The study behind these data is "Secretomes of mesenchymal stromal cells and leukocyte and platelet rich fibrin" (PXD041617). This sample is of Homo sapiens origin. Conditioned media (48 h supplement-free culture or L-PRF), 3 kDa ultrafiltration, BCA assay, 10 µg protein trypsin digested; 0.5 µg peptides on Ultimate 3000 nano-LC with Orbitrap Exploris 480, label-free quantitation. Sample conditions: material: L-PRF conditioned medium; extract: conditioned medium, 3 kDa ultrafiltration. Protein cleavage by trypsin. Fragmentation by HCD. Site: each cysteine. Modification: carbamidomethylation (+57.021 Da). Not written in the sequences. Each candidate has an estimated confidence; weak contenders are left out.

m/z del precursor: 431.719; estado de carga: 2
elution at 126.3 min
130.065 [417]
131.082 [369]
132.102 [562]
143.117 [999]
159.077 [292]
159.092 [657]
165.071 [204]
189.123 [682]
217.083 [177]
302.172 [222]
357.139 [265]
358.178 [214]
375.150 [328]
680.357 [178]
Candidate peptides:
#1 SADTLWGI: secure
Calculated mass: 861.4232 Da
Share of listed intensity explained: 60%
Bond coverage: 4 of 7
Observed mass: 861.423 Da
Specificity: one end was not made by the enzyme
Fragment assignments:
y1 +I	132.102
y2 +G	189.123
b2 +SA	159.077
b4 +DT	375.150
b4-H2O	357.139
a2	131.082
DT internal	217.083
imm(W)	159.092